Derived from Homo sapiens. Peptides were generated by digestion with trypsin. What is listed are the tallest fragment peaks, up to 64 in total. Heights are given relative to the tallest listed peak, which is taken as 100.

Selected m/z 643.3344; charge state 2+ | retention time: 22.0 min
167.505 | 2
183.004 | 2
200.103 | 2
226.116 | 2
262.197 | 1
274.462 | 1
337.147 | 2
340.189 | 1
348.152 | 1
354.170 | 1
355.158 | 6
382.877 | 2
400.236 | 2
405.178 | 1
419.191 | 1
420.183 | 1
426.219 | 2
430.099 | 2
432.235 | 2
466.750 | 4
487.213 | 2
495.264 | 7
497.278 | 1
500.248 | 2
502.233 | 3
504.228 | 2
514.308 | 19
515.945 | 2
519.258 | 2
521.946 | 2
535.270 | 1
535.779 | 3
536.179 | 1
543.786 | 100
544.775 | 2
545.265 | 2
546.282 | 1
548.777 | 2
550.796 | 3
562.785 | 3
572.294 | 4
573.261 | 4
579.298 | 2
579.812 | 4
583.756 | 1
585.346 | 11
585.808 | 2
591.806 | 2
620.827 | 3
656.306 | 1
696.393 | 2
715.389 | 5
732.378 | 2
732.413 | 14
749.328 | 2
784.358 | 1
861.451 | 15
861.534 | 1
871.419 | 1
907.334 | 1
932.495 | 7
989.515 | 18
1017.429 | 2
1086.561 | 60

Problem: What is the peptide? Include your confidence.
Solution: (+57.02)-AAPGAEFAPNKR (confidence 85%)

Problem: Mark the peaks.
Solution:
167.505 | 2 none
183.004 | 2 none
200.103 | 2 b2
226.116 | 2 int(APG)
262.197 | 1 none
274.462 | 1 none
337.147 | 2 none
340.189 | 1 none
348.152 | 1 int(AEF)
354.170 | 1 none
355.158 | 6 int(PGAE)
382.877 | 2 none
400.236 | 2 none
405.178 | 1 int(GAEF)
419.191 | 1 int(AEFA)
420.183 | 1 none
426.219 | 2 none
430.099 | 2 none
432.235 | 2 none
466.750 | 4 y8++
487.213 | 2 none
495.264 | 7 y9++
497.278 | 1 y4-NH3
500.248 | 2 none
502.233 | 3 none
504.228 | 2 none
514.308 | 19 y4
515.945 | 2 none
519.258 | 2 none
521.946 | 2 none
535.270 | 1 y10-NH3++
535.779 | 3 none
536.179 | 1 none
543.786 | 100 y10++
544.775 | 2 none
545.265 | 2 none
546.282 | 1 none
548.777 | 2 none
550.796 | 3 none
562.785 | 3 none
572.294 | 4 none
573.261 | 4 none
579.298 | 2 y11++
579.812 | 4 none
583.756 | 1 none
585.346 | 11 y5
585.808 | 2 none
591.806 | 2 none
620.827 | 3 none
656.306 | 1 none
696.393 | 2 none
715.389 | 5 y6-NH3
732.378 | 2 none
732.413 | 14 y6
749.328 | 2 none
784.358 | 1 none
861.451 | 15 y7
861.534 | 1 none
871.419 | 1 none
907.334 | 1 none
932.495 | 7 y8
989.515 | 18 y9
1017.429 | 2 none
1086.561 | 60 y10

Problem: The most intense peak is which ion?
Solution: m/z: 543.786 | Ion: y10++ | Description: the last 10 residues (PGAEFAPNKR), charge 2+

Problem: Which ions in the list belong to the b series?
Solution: b2.

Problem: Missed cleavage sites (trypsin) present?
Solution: The number of missed sites is 1: after K11.